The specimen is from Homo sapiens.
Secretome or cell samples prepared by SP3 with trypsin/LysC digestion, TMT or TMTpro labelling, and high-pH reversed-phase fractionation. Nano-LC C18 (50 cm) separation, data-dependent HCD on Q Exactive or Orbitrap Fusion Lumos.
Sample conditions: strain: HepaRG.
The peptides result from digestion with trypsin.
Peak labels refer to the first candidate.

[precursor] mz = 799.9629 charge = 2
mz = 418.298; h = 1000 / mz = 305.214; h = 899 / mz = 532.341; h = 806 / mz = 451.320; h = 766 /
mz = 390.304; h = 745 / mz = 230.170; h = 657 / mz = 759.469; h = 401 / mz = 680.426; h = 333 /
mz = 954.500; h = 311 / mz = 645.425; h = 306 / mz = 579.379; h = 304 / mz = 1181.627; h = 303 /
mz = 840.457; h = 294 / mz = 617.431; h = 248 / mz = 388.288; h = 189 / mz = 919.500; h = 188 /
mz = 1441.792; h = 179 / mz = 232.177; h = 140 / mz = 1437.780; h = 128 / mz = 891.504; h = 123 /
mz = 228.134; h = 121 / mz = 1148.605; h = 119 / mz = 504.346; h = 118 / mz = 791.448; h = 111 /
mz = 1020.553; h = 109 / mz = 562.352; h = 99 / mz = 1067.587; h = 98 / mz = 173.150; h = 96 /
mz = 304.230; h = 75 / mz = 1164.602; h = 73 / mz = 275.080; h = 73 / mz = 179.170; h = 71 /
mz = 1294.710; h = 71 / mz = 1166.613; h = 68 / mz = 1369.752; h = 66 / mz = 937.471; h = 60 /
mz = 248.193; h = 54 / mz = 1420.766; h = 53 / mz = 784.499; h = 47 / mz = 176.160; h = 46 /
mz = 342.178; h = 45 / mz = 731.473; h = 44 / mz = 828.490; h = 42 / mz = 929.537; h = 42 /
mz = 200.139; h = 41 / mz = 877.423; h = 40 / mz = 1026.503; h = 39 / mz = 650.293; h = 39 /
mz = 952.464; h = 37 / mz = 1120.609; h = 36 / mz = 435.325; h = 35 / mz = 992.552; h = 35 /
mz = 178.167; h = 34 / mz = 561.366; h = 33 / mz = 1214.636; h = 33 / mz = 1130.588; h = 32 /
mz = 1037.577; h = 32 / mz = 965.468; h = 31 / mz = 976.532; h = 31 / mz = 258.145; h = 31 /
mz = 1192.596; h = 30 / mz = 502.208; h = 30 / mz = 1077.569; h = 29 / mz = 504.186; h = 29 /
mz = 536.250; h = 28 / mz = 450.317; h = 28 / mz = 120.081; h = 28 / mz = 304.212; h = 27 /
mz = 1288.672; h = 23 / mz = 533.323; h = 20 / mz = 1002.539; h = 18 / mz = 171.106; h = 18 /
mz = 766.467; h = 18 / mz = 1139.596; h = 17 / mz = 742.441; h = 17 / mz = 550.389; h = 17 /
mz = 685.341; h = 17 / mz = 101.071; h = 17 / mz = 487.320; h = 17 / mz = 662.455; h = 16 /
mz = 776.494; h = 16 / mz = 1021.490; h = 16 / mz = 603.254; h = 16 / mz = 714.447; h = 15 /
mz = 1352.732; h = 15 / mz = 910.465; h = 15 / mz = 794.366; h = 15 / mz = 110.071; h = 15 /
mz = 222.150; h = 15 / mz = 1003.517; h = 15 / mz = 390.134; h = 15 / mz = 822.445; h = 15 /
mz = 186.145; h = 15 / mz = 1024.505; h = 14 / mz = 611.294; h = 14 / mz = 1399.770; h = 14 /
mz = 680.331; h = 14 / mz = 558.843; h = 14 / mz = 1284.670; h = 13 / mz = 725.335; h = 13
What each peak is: immonium Q (101.07) | internal NL-28 (200.14) | internal NL (228.13) | internal NC(cam) (275.08) | intact tag (305.21) | internal NLN (342.18) | a1 (390.30) | b1 (418.30) | y1 (451.32) | internal NLNC(cam) (502.21) | internal NC(cam)TQ (504.19) | a2 (504.35) | b2 (532.34) | y2-18 (561.37) | y2-17 (562.35) | y2 (579.38) | a3 (617.43) | b3 (645.43) | y3 (680.43) | a4 (731.47) | b4-17 (742.44) | b4 (759.47) | prec-17^2 (791.45) | y4-18 (822.45) | y4 (840.46) | a5 (891.50) | b5 (919.50) | y5-17 (937.47) | y5 (954.50) | a6 (992.55) | b6-18 (1002.54) | b6-17 (1003.52) | b6 (1020.55) | y6 (1067.59) | a7 (1120.61) | b7-18 (1130.59) | b7 (1148.61) | y7-17 (1164.60) | y7 (1181.63)
Sequence: (tmtpro)-INLNC(cam)TQK(tmtpro) 99%
Precursor mass error: +0.3 ppm
Cleavages seen: 7 of 7
Organism: Homo sapiens
Precursor neutral mass: 1597.911 Da
Order taken from the database: none